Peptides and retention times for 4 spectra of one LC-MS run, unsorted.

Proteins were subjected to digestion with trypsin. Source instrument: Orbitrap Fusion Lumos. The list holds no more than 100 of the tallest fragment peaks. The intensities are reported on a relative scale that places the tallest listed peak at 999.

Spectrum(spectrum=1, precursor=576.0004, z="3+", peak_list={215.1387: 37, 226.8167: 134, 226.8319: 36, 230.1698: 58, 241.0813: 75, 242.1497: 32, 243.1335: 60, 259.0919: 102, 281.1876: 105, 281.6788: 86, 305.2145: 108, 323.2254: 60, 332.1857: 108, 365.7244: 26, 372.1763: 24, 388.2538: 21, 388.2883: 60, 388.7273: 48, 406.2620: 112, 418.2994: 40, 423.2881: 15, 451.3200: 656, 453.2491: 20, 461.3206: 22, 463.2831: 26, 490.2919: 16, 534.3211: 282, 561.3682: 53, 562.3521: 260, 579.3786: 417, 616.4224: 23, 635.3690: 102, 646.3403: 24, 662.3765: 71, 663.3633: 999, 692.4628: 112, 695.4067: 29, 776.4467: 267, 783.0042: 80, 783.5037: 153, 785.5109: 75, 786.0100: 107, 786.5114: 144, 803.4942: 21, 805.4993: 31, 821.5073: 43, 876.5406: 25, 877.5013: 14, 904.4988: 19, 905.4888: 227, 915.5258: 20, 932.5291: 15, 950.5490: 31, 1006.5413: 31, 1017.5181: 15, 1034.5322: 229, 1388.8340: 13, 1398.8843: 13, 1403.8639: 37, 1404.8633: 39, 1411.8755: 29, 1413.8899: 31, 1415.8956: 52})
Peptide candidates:
1) [TMTpro]-TQQ[Deamidated]IEELQK[TMTpro] 98%
Labelled peaks: [(451.3200, "y1"), (579.3786, "y2"), (692.4628, "y3"), (821.5073, "y4"), (950.5490, "y5"), (406.2620, "b1"), (534.3211, "b2"), (663.3633, "b3"), (776.4467, "b4"), (905.4888, "b5"), (1034.5322, "b6"), (561.3682, "y2-H2O"), (562.3521, "y2-NH3"), (281.6788, "y2-NH3 2+"), (803.4942, "y4-H2O"), (932.5291, "y5-H2O"), (646.3403, "b3-NH3"), (635.3690, "a3"), (877.5013, "a5"), (1006.5413, "a6"), (215.1387, "internal-Q[Deamidated]I-CO"), (241.0813, "internal-EE-H2O"), (242.1497, "internal-LQ"), (243.1335, "internal-Q[Deamidated]I"), (259.0919, "internal-EE"), (372.1763, "internal-Q[Deamidated]IE"), (305.2145, "whole tag")]
Recorded at 58.0 min

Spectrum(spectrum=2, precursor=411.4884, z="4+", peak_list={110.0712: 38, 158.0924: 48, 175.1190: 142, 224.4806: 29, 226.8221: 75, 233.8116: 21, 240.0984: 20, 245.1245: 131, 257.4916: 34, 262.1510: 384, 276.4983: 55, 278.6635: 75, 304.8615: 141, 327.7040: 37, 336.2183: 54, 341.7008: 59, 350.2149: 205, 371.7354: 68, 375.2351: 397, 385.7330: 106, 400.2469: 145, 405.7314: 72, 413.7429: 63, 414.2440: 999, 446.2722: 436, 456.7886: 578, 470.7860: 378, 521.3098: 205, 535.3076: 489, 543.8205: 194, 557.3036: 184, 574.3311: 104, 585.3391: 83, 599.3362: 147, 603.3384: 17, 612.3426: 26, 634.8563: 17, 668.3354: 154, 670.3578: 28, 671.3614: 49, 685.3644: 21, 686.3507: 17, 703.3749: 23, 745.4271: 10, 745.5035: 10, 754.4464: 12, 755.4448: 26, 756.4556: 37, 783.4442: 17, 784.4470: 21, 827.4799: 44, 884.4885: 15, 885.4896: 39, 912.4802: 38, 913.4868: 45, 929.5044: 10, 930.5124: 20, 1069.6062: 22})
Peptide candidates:
1) [TMTpro]-RTHAGIEQAISR 99%
Labelled peaks: [(175.1190, "y1"), (262.1510, "y2"), (375.2351, "y3"), (446.2722, "y4"), (574.3311, "y5"), (703.3749, "y6"), (350.2149, "b3 2+"), (233.8116, "b3 3+"), (385.7330, "b4 2+"), (257.4916, "b4 3+"), (827.4799, "b5"), (414.2440, "b5 2+"), (276.4983, "b5 3+"), (470.7860, "b6 2+"), (1069.6062, "b7"), (535.3076, "b7 2+"), (599.3362, "b8 2+"), (634.8563, "b9 2+"), (158.0924, "y1-NH3"), (245.1245, "y2-NH3"), (557.3036, "y5-NH3"), (278.6635, "y5-H2O 2+"), (685.3644, "y6-H2O"), (686.3507, "y6-NH3"), (341.7008, "b3-NH3 2+"), (405.7314, "b5-NH3 2+"), (110.0712, "imm. H")]
Recorded at 33.8 min

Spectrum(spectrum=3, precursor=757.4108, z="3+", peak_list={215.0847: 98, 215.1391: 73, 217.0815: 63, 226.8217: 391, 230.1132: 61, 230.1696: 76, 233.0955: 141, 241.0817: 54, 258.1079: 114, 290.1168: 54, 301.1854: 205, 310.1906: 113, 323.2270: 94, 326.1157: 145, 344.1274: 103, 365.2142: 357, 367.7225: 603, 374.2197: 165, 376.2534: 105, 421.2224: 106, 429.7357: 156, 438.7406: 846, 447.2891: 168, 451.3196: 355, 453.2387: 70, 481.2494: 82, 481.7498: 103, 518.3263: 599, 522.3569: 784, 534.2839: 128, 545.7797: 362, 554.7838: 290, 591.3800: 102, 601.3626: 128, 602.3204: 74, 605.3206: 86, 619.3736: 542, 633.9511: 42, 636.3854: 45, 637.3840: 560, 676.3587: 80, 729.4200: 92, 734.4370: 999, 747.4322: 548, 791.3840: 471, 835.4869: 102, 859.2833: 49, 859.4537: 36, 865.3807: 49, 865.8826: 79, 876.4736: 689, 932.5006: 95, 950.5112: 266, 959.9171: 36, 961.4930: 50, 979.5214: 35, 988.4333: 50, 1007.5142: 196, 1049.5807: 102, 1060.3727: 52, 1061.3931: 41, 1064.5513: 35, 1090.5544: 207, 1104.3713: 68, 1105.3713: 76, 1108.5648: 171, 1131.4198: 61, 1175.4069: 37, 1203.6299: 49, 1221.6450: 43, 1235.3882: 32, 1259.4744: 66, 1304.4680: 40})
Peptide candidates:
1) [TMTpro]-AAATQEMTLVDTPN[Deamidated]AK[TMTpro] 99%
Labelled peaks: [(451.3196, "y1"), (522.3569, "y2"), (637.3840, "y3"), (734.4370, "y4"), (367.7225, "y4 2+"), (835.4869, "y5"), (950.5112, "y6"), (1049.5807, "y7"), (376.2534, "b1"), (447.2891, "b2"), (518.3263, "b3"), (619.3736, "b4"), (747.4322, "b5"), (876.4736, "b6"), (1007.5142, "b7"), (1108.5648, "b8"), (1221.6450, "b9"), (932.5006, "y6-H2O"), (601.3626, "b4-H2O"), (729.4200, "b5-H2O"), (859.4537, "b6-NH3"), (1090.5544, "b8-H2O"), (1203.6299, "b9-H2O"), (591.3800, "a4"), (979.5214, "a7"), (215.0847, "internal-MT-H2O"), (215.1391, "internal-TL"), (217.0815, "internal-DT"), (230.1132, "internal-TQ"), (233.0955, "internal-MT"), (258.1079, "internal-QE")]
Recorded at 64.5 min

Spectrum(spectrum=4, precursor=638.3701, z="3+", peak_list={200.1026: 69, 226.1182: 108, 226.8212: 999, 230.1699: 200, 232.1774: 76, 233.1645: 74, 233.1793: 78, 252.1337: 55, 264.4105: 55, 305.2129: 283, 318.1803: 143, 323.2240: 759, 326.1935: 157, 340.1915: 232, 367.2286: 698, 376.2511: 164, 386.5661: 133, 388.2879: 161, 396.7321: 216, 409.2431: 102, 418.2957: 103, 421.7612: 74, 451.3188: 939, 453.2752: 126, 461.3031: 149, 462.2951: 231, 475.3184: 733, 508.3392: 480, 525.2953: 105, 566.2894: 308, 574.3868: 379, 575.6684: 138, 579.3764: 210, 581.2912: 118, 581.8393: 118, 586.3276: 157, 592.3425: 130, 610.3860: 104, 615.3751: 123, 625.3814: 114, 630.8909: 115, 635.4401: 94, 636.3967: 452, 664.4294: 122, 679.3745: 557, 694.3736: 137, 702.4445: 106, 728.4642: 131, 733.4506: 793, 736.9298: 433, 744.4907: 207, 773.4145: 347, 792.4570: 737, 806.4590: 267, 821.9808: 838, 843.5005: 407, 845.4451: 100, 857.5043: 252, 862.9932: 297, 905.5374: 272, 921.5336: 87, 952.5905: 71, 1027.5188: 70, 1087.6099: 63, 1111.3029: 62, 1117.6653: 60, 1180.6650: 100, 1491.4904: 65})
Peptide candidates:
1) [TMTpro]-M[Oxidation]NLILFGAPGAGK[TMTpro] 90%
Labelled peaks: [(451.3188, "y1"), (508.3392, "y2"), (579.3764, "y3"), (636.3967, "y4"), (733.4506, "y5"), (367.2286, "y5 2+"), (566.2894, "b2"), (679.3745, "b3"), (792.4570, "b4"), (905.5374, "b5"), (1180.6650, "b8"), (615.3751, "b3-CH4SO"), (728.4642, "b4-CH4SO"), (226.1182, "internal-GAP"), (318.1803, "internal-LFG"), (305.2129, "whole tag")]
Recorded at 80.1 min